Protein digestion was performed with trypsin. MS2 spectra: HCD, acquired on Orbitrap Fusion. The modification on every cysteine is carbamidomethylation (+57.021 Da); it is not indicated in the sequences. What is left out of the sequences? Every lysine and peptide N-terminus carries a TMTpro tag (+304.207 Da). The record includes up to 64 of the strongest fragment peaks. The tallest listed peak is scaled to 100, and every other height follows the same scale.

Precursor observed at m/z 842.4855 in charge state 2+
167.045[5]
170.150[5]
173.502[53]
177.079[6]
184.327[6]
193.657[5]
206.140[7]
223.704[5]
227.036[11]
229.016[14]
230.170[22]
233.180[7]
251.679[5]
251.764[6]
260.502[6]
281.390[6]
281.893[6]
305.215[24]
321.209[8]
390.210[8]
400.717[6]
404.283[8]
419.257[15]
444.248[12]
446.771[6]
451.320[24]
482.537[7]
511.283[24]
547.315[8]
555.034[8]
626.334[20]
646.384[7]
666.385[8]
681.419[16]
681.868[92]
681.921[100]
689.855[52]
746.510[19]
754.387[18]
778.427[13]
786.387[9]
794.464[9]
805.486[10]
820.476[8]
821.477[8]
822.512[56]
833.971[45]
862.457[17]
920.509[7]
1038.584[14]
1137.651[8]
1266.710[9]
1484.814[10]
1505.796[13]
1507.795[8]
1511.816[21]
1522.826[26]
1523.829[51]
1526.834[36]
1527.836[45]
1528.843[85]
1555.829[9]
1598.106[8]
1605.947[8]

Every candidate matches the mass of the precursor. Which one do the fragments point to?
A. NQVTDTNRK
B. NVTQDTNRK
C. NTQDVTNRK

A, namely NQVTDTNRK.

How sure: 0.95
Ions assigned: 305.22 (whole tag), 419.26 (b1+), 451.32 (y1+), 511.28 (y6-NH3++), 547.32 (b2+), 646.38 (b3+), 805.49 (y4-NH3+), 822.51 (y4+), 833.97 (prec-NH3++), 862.46 (b5+), 920.51 (y5-NH3+), 1038.58 (y6+), 1137.65 (y7+)